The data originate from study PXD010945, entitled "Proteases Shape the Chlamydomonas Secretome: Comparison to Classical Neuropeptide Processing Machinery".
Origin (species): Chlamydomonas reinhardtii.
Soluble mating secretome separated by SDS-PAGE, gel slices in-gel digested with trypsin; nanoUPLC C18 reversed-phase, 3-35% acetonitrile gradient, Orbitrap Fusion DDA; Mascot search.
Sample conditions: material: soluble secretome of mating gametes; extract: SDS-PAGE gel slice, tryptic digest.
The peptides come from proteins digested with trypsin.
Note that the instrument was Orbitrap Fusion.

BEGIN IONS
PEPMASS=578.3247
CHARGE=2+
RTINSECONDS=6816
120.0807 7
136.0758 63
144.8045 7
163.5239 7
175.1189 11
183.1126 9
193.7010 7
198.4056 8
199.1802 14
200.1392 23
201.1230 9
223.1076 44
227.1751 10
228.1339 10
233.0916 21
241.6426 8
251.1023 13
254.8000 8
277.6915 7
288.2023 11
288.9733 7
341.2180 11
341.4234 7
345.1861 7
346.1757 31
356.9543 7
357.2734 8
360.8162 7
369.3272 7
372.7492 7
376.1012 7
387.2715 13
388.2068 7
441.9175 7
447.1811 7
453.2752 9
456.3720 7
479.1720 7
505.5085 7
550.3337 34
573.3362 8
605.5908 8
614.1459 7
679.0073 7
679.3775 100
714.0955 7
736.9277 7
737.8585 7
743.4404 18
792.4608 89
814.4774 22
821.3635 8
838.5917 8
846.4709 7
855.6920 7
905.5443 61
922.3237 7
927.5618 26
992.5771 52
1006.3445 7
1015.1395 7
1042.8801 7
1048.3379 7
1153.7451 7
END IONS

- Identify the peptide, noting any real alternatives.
  YSLLEYVLR
Estimated probability: 99%
Lower-ranked matches: none

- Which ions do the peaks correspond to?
  y5+ (679.38) | y6+ (792.46) | imm(Y) (136.08) | y7+ (905.54) | y8+ (992.58) | a2+ (223.11) | y4+ (550.33) | b3-H2O+ (346.18) | b2-H2O+ (233.09) | int(LL-CO) (199.18) | y3+ (387.27) | b2+ (251.10) | y1+ (175.12) | y2+ (288.20) | int(LL) (227.18) | y7++ (453.28) | int(SL-H2O) (183.11) | int(SL) (201.12)

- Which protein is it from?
  chorismate mutase (CHLRE_03g155200v5, A8J7L1), residues 101 to 109.

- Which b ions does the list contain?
  b2.